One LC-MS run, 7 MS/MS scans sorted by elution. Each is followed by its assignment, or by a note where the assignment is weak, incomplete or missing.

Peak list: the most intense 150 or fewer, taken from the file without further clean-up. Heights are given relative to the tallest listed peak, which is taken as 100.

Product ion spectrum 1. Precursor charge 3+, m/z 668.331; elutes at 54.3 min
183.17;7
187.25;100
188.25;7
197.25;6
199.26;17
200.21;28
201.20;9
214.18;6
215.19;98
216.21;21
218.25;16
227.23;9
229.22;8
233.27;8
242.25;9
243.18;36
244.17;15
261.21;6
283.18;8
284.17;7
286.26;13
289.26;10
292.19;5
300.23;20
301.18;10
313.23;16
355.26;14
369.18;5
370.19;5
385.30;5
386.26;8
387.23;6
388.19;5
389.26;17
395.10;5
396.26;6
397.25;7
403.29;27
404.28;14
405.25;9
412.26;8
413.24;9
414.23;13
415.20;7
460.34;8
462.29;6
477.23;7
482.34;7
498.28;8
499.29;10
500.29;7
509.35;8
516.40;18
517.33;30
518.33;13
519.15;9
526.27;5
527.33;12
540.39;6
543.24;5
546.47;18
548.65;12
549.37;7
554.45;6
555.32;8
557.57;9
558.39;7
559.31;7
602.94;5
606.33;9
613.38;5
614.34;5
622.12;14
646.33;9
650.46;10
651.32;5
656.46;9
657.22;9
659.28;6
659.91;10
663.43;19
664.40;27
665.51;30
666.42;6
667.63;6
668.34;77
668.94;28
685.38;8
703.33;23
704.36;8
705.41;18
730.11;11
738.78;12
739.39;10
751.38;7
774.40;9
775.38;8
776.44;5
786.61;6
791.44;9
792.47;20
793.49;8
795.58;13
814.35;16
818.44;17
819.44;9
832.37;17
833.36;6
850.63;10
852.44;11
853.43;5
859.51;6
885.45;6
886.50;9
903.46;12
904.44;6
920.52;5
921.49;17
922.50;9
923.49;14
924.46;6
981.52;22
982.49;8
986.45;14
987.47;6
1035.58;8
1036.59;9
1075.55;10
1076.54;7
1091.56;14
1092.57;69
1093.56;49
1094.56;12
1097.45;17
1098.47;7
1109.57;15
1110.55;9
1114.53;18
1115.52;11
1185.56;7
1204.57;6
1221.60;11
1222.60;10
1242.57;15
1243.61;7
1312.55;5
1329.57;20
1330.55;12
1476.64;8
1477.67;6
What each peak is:
m/z 218.25: y2 +AK
m/z 389.26: y5 +GGG
m/z 460.34: y6 +A
m/z 517.33: y7 +G
m/z 646.33: y8 +E
m/z 703.33: y9 +G
m/z 832.37: y10 +E
m/z 903.46: y11 +A
m/z 986.45: y12 +T[-18.0106]
m/z 1114.53: y13 +Q
m/z 1185.56: y14 +A
m/z 1242.57: y15 +G
m/z 622.12: y15^2
m/z 1329.57: y16 +S
m/z 665.51: y16^2
m/z 1476.64: y17 +F
m/z 738.78: y17^2
m/z 795.58: y18^2 +L
m/z 859.51: y19^2 +Q
m/z 215.19: b2 +TL
m/z 286.26: b3 +A
m/z 414.23: b4 +Q
m/z 527.33: b5 +L
m/z 818.44: b8 +FSG
m/z 685.38: y9-H2O
m/z 814.35: y10-H2O
m/z 1097.45: y13-NH3
m/z 1312.55: y16-NH3
m/z 396.26: b4-H2O
m/z 397.25: b4-NH3
m/z 187.25: a2
m/z 386.26: a4
m/z 499.29: y7-H2O or a5
m/z 656.46: y16-H2O^2 or b6-H2O
m/z 518.33: y7 M+1
m/z 704.36: y9 M+1
m/z 819.44: b8 M+1
m/z 833.36: y10 M+1
m/z 904.44: y11 M+1
m/z 987.47: y12 M+1
m/z 1098.47: y13-NH3 M+1
m/z 1115.52: y13 M+1
m/z 1243.61: y15 M+1
m/z 1330.55: y16 M+1
m/z 1477.67: y17 M+1
Top hit: TLAQLFSGAQT[-18.0106]AEGEGAGGGAK
Reliability: 65%
Other candidates: TLAQLFS[-18.0106]GAQTAEGEGAGGGAK (10%)

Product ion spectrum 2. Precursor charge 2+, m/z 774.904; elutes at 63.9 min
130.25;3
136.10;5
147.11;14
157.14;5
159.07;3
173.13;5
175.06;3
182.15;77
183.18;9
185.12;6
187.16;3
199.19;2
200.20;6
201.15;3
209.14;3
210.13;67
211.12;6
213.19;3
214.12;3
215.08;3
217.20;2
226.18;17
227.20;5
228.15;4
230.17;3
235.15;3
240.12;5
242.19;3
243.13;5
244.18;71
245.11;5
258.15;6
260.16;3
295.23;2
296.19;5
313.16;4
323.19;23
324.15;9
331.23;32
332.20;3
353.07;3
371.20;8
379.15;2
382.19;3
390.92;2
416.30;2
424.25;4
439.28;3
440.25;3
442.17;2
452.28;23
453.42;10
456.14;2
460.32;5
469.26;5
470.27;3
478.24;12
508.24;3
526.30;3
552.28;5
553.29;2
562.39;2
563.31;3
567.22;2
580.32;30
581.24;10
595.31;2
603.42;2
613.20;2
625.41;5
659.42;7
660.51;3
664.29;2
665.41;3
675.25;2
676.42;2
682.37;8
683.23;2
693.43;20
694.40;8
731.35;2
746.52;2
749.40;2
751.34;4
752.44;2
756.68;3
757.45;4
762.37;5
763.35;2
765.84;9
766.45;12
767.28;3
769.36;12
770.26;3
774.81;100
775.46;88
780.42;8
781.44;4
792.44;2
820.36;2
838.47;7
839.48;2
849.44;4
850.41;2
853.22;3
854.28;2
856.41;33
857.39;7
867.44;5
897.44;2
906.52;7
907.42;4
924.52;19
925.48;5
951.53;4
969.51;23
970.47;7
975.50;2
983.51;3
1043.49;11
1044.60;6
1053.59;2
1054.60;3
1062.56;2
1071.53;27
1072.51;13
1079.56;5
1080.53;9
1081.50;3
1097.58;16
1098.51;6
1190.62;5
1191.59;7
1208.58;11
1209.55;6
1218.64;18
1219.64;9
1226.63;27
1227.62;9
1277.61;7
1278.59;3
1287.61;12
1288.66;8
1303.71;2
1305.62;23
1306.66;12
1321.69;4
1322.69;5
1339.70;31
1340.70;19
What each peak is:
m/z 147.11: y1 +K
m/z 244.18: y2 +P
m/z 331.23: y3 +S
m/z 478.24: y4 +F
m/z 625.41: y5 +F
m/z 682.37: y6 +G
m/z 769.36: y7 +S
m/z 856.41: y8 +S
m/z 969.51: y9 +L
m/z 1097.58: y10 +Q
m/z 1208.58: y11 +E[-18.0106]
m/z 1321.69: y12 +I
m/z 228.15: b2 +QV
m/z 452.28: b4 +IE[-18.0106]
m/z 580.32: b5 +Q
m/z 693.43: b6 +L
m/z 780.42: b7 +S
m/z 867.44: b8 +S
m/z 924.52: b9 +G
m/z 1071.53: b10 +F
m/z 1218.64: b11 +F
m/z 1305.62: b12 +S
m/z 226.18: y2-H2O
m/z 751.34: y7-H2O
m/z 838.47: y8-H2O
m/z 951.53: y9-H2O
m/z 1079.56: y10-H2O
m/z 1080.53: y10-NH3
m/z 1191.59: y11-NH3
m/z 1303.71: y12-H2O
m/z 210.13: b2-H2O
m/z 323.19: b3-H2O
m/z 562.39: b5-H2O
m/z 563.31: b5-NH3
m/z 676.42: b6-NH3
m/z 762.37: b7-H2O
m/z 849.44: b8-H2O
m/z 906.52: b9-H2O
m/z 1053.59: b10-H2O
m/z 1054.60: b10-NH3
m/z 1287.61: b12-H2O
m/z 200.20: a2
m/z 424.25: a4
m/z 552.28: a5
m/z 765.84: precursor-H2O^2
m/z 581.24: b5 M+1
m/z 683.23: y6 M+1
m/z 694.40: b6 M+1
m/z 770.26: y7 M+1
m/z 781.44: b7 M+1
m/z 857.39: y8 M+1
m/z 925.48: b9 M+1
m/z 970.47: y9 M+1
m/z 1072.51: b10 M+1
m/z 1081.50: y10-NH3 M+1
m/z 1098.51: y10 M+1
m/z 1209.55: y11 M+1
m/z 1219.64: b11 M+1
m/z 1306.66: b12 M+1
Top hit: QVIE[-18.0106]QLSSGFFSPK
Reliability: 65%
Other candidates: QVIEQLS[-18.0106]SGFFSPK (15%)

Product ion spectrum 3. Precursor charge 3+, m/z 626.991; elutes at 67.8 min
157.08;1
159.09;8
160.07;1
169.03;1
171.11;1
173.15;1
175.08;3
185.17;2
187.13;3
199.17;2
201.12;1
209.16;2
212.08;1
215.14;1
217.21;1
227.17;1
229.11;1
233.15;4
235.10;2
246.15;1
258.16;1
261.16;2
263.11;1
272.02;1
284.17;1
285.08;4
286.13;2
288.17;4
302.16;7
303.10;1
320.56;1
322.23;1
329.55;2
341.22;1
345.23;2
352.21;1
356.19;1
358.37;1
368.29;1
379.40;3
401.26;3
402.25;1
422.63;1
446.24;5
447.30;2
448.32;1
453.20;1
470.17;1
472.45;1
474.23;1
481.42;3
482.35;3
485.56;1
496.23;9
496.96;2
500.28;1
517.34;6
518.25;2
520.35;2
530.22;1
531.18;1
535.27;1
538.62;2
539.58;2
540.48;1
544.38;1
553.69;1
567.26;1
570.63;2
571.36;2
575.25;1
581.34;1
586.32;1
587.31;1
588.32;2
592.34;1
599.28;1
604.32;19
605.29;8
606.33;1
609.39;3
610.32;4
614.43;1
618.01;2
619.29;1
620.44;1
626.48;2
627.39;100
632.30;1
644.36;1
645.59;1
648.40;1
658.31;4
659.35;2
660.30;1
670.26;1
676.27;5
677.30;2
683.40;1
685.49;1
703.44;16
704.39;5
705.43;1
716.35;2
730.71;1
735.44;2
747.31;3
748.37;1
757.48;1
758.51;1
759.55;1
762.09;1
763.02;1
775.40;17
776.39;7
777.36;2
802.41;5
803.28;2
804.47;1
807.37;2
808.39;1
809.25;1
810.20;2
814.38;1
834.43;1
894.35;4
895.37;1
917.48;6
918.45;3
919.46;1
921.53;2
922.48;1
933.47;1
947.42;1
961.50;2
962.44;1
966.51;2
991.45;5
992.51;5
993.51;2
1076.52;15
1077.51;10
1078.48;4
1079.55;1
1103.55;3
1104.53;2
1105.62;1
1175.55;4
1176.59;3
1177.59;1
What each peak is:
m/z 175.08: y1 +R
m/z 246.15: y2 +A
m/z 345.23: y3 +V
m/z 446.24: y4 +T
m/z 517.34: y5 +A
m/z 604.32: y6 +S
m/z 703.44: y7 +V
m/z 802.41: y8 +V
m/z 917.48: y9 +D
m/z 1103.55: y10 +W
m/z 272.02: b2 +RD
m/z 187.13: b3^2 +T
m/z 474.23: b4 +T
m/z 575.25: b5 +T
m/z 288.17: b5^2
m/z 676.27: b6 +T
m/z 775.40: b7 +V
m/z 961.50: b8 +W
m/z 481.42: b8^2
m/z 1076.52: b9 +D
m/z 1175.55: b10 +V
m/z 588.32: b10^2
m/z 157.08: y1-H2O
m/z 500.28: y5-NH3
m/z 586.32: y6-H2O
m/z 587.31: y6-NH3
m/z 658.31: b6-H2O
m/z 159.09: imm W
m/z 447.30: y4 M+1
m/z 518.25: y5 M+1
m/z 605.29: y6 M+1
m/z 659.35: b6-H2O M+1
m/z 677.30: b6 M+1
m/z 704.39: y7 M+1
m/z 776.39: b7 M+1
m/z 803.28: y8 M+1
m/z 918.45: y9 M+1
m/z 1077.51: b9 M+1
m/z 1104.53: y10 M+1
m/z 1176.59: b10 M+1
Top hit: RDTTTTVWDVVSATVAR as its M+1 isotope
Reliability: 85%
Other candidates: none
Chemical formula: C80H132N24O28 | Share of listed intensity explained: 39% | Species: Homo sapiens

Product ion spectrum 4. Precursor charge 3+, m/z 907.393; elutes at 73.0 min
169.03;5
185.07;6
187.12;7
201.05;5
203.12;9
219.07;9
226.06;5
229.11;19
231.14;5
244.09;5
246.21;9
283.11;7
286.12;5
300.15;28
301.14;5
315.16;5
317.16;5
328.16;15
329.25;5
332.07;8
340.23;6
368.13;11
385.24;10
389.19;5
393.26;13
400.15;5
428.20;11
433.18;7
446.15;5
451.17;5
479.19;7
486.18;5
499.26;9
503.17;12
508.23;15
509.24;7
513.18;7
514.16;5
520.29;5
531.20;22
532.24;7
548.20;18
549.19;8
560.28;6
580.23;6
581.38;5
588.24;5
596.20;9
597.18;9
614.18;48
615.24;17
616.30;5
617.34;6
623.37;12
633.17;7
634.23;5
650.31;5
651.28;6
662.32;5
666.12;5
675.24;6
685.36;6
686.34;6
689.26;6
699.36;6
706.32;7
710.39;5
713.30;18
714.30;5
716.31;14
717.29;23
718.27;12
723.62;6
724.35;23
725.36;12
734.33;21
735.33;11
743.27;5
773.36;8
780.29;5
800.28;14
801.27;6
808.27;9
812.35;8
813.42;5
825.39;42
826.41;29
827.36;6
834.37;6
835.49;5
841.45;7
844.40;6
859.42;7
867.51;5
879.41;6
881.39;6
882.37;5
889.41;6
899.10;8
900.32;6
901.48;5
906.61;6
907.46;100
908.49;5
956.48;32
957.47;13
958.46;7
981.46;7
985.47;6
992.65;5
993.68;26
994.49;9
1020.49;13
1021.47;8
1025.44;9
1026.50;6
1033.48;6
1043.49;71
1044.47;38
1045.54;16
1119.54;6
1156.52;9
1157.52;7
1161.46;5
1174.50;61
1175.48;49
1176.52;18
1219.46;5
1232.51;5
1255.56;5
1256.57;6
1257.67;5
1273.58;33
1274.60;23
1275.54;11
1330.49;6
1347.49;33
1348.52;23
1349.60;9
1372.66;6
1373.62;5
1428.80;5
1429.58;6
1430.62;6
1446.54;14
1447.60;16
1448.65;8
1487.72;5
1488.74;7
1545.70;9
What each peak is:
m/z 246.21: y2 +VK
m/z 393.26: y3 +F
m/z 508.23: y4 +D
m/z 623.37: y5 +D
m/z 724.35: y6 +T
m/z 825.39: y7 +T
m/z 956.48: y8 +M
m/z 1043.49: y9 +S
m/z 1174.50: y10 +M
m/z 1273.58: y11 +V
m/z 1372.66: y12 +V
m/z 1487.72: y13 +D
m/z 844.40: y15^2 +Q[+0.9840]A
m/z 993.68: y18^2 +PSD
m/z 229.11: b3 +GGN
m/z 328.16: b4 +V
m/z 385.24: b5 +G
m/z 548.20: b6 +Y
m/z 734.33: b8 +GE
m/z 1033.48: b11 +PSD
m/z 617.34: b13^2 +Q[+0.9840]A
m/z 1447.60: b15 +DV
m/z 1025.44: y9-H2O
m/z 1156.52: y10-H2O
m/z 1255.56: y11-H2O
m/z 1256.57: y11-NH3
m/z 368.13: b5-NH3
m/z 531.20: b6-NH3
m/z 716.31: b8-H2O
m/z 717.29: b8-NH3
m/z 1330.49: b14-H2O
m/z 1429.58: b15-H2O
m/z 201.05: a3
m/z 300.15: a4
m/z 520.29: a6
m/z 532.24: b6-NH3 M+1
m/z 549.19: b6 M+1
m/z 718.27: b8-NH3 M+1
m/z 725.36: y6 M+1
m/z 735.33: b8 M+1
m/z 826.41: y7 M+1
m/z 957.47: y8 M+1
m/z 1044.47: y9 M+1
m/z 1175.48: y10 M+1
m/z 1257.67: y11-NH3 M+1
m/z 1274.60: y11 M+1
m/z 1373.62: y12 M+1
m/z 1430.62: b15-H2O M+1
m/z 1448.65: b15 M+1
Top hit: GGNVGYGEPSDQ[+0.9840]ADVVMSMTTDDFVK
Reliability: 75%
Other candidates: GGNVGYGEPSDQADVVMSMTTDDFVK as its M+1 isotope (10%)

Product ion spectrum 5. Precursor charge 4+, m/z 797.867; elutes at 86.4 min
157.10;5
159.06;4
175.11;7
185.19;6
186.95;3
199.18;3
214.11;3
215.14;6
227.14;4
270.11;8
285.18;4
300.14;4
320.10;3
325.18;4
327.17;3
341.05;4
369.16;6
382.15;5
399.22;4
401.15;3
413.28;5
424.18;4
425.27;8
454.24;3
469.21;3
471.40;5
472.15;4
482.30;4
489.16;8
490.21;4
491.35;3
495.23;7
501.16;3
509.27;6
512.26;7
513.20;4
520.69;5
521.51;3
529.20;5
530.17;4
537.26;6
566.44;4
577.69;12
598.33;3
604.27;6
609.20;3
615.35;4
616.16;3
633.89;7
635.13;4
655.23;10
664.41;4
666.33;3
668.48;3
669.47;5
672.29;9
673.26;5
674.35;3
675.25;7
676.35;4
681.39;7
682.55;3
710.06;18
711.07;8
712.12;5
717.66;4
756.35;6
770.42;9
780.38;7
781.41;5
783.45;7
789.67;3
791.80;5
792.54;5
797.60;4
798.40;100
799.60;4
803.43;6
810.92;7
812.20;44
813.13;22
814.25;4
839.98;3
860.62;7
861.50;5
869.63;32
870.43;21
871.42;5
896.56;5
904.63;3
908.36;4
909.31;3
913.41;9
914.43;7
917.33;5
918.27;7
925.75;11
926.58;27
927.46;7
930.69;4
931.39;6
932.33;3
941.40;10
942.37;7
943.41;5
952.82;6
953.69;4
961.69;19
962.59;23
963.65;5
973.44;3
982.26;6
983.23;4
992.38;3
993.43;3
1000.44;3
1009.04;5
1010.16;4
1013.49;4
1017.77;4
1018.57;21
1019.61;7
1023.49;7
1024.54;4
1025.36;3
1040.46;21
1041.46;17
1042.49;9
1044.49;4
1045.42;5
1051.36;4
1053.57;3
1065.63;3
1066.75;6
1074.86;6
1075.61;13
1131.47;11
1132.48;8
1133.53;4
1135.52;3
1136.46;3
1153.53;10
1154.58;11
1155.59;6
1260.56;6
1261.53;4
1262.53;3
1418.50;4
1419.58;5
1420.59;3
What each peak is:
m/z 175.11: y1 +R
m/z 490.21: y4 +AQ[+0.9840]D
m/z 1045.42: y9
m/z 1132.48: y10 +S
m/z 1261.53: y11 +E
m/z 1419.58: y13 +GT
m/z 869.63: y16^2 +DGF
m/z 926.58: y17^2 +I
m/z 961.69: y18^2 +A
m/z 1018.57: y19^2 +L
m/z 214.11: b3 +AAA
m/z 285.18: b4 +A
m/z 399.22: b5 +N
m/z 512.26: b6 +L
m/z 672.29: b7 +C[+57.0215]
m/z 941.40: b10 +PGD
m/z 1040.46: b11 +V
m/z 1153.53: b12 +I
m/z 783.45: b16^2
m/z 157.10: y1-H2O
m/z 401.15: y3-H2O
m/z 472.15: y4-H2O
m/z 382.15: b5-NH3
m/z 495.23: b6-NH3
m/z 655.23: b7-NH3
m/z 1135.52: b12-H2O
m/z 1136.46: b12-NH3
m/z 812.20: b17^2 or y15^2
m/z 942.37: b10 M+1
m/z 1041.46: b11 M+1
m/z 1133.53: y10 M+1
m/z 1262.53: y11 M+1
m/z 1420.59: y13 M+1
Top hit: AAAANLC[+57.0215]PGDVILAIDGFGTESMTHADAQ[+0.9840]DR
Reliability: 20%
Other candidates: AAAANLC[+57.0215]PGDVILAIDGFGTESMTHADAQDR as its M+1 isotope (10%)

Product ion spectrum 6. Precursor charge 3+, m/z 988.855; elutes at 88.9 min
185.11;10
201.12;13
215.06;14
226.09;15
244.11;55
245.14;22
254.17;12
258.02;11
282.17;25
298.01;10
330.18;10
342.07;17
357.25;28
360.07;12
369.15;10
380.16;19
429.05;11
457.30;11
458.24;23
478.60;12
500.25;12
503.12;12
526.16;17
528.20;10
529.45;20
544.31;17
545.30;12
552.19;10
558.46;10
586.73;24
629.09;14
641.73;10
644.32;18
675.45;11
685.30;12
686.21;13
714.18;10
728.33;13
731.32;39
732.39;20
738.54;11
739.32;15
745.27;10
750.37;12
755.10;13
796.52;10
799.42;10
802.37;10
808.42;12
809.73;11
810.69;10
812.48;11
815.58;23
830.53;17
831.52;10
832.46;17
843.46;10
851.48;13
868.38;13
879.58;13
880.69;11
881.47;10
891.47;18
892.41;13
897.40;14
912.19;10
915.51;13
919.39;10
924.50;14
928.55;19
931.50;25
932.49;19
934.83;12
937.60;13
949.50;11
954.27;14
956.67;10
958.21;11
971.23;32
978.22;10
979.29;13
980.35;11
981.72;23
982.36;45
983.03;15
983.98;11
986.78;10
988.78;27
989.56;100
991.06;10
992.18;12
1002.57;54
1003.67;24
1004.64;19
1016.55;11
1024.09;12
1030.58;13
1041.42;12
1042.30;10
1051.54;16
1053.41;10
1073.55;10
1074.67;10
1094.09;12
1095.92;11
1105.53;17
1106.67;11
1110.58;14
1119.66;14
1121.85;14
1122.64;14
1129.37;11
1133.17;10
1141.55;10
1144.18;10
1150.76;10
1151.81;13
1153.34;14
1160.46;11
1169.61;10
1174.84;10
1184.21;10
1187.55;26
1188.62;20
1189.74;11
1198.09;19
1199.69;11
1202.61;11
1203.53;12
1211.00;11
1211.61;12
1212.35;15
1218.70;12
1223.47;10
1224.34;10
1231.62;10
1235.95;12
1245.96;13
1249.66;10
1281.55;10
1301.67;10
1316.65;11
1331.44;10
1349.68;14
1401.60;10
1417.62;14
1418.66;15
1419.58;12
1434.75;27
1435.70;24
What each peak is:
m/z 244.11: y2 +PK
m/z 357.25: y3 +L
m/z 458.24: y4 +T
m/z 644.32: y5 +W
m/z 731.32: y6 +S
m/z 830.53: y7 +V
m/z 931.50: y8 +T
m/z 1002.57: y9 +A
m/z 1073.55: y10 +A
m/z 1187.55: y11 +N
m/z 1316.65: y12 +E
m/z 1417.62: y13 +T
m/z 360.07: b3 +[+27.9949]-FSP
m/z 544.31: b5 +PS
m/z 1218.70: b12
m/z 1434.75: b14 +TD
m/z 982.36: b19^2
m/z 226.09: y2-H2O
m/z 812.48: y7-H2O
m/z 1169.61: y11-H2O
m/z 342.07: b3-H2O
m/z 526.16: b5-H2O
m/z 1301.67: b13-H2O
m/z 732.39: y6 M+1
m/z 831.52: y7 M+1
m/z 932.49: y8 M+1
m/z 1003.67: y9 M+1
m/z 1188.62: y11 M+1
m/z 1418.66: y13 M+1
m/z 1435.70: b14 M+1
Top hit: [+27.9949]-FSPPSPPGKPVVTDITENAATVSWTLPK
Reliability: 85%
Other candidates: none
Chemical formula: C136H210N32O42 | Share of listed intensity explained: 28% | Species: Homo sapiens

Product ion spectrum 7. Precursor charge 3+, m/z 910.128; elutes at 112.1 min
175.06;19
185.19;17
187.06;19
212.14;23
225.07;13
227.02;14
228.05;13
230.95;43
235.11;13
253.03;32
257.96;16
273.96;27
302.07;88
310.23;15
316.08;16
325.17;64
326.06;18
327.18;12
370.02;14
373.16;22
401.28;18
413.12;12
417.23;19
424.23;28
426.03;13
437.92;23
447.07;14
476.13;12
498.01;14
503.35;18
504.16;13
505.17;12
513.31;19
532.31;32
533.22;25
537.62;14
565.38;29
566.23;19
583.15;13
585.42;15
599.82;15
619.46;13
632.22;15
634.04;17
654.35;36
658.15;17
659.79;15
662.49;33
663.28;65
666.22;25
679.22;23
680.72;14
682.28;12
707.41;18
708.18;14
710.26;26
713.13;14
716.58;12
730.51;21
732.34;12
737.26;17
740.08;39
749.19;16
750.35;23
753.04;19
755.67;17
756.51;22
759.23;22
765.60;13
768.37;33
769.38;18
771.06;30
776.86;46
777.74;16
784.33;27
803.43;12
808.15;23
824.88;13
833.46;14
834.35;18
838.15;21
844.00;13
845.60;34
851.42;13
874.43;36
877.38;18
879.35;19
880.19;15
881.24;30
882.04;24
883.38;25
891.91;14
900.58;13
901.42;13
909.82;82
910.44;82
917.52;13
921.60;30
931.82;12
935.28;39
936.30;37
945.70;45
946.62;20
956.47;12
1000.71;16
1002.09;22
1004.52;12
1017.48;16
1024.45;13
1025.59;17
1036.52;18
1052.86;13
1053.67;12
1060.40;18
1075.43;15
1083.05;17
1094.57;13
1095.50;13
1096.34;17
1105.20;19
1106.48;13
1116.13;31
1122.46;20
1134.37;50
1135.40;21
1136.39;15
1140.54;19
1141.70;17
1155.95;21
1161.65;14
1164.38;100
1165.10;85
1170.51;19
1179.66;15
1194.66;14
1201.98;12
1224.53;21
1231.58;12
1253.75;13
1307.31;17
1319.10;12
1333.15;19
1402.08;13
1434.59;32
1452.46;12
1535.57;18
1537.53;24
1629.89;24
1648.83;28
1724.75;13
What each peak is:
m/z 175.06: y1 +R
m/z 666.22: y5
m/z 737.26: y6 +A
m/z 874.43: y7 +H
m/z 1134.37: y9 +EM
m/z 1434.59: y12 +NSV
m/z 1535.57: y13 +T
m/z 768.37: y13^2
m/z 1648.83: y14 +I
m/z 824.88: y14^2
m/z 945.70: y16^2 +QL
m/z 1002.09: y17^2 +I
m/z 1164.38: y20^2 +PNL
m/z 230.95: b2 +DD
m/z 302.07: b3 +A
m/z 503.35: y4 or y8^2
m/z 1135.40: y9 M+1
Top hit: DDAVPNLIQLITNSVEMHAYTVQR as its M+1 isotope
Reliability: 55%
Other candidates: DDAVPNLIQ[+0.9840]LITNSVEMHAYTVQR (20%); DDAVPN[+0.9840]LIQLITNSVEMHAYTVQR (10%)
Species: Homo sapiens

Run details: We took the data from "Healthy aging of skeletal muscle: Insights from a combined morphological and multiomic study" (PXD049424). The sample was sourced from Homo sapiens. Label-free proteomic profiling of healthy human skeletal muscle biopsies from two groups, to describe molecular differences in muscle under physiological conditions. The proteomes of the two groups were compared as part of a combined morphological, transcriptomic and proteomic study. Sample details: material: skeletal muscle biopsy; clinical group: healthy (no neuromuscular disorder); extract: whole tissue protein lysate, tryptic digest. Enzyme: trypsin. Spectra were recorded on Orbitrap Fusion Lumos using HCD fragmentation. Expect fragment mass errors of up to 0.5 m/z.